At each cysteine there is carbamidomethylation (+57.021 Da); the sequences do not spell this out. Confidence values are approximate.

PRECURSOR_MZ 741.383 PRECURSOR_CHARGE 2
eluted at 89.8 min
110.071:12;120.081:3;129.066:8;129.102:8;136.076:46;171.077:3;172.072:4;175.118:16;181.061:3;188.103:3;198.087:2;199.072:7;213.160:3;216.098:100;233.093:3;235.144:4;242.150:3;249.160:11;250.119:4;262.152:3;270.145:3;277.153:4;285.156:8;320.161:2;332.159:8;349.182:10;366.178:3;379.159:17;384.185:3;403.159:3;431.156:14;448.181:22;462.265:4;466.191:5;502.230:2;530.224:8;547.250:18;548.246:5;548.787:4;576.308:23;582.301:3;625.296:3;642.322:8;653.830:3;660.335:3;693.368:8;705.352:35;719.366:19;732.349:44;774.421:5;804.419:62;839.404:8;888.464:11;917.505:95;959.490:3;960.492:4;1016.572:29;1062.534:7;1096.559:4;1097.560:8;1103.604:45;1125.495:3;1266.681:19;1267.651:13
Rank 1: TNYSVIVENLSSR
Est. probability: 0.99
Elemental formula: C63H104N18O23
Explained intensity: 65%
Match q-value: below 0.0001
Source protein: RRM domain-containing protein (NEMVEDRAFT_v1g26678, A7SAJ5)
Protein positions: 105-117
Protein's organism: Nematostella vectensis
Order not shown by the fragments: T1-N2
Annotation:
175.118  y(1)
262.152  y(2)
349.182  y(3)
462.265  y(4)
576.308  y(5)
705.352  y(6)
804.419  y(7)
917.505  y(8)
1016.572  y(9)
1103.604  y(10)
216.098  b(2)
379.159  b(3)
466.191  b(4)
332.159  y(3)-NH3
198.087  b(2)-H2O
199.072  b(2)-NH3
448.181  b(4)-H2O
547.250  b(5)-H2O
660.335  b(6)-H2O
188.103  a(2)
213.160  internal VI
136.076  imm Y

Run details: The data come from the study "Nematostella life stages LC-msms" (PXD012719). Species sampled: Nematostella vectensis. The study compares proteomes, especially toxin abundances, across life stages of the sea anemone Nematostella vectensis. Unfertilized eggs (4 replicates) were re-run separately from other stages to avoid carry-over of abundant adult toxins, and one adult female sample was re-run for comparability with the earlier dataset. The proteins had been digested by trypsin. Instrument: Q Exactive; fragmentation: HCD.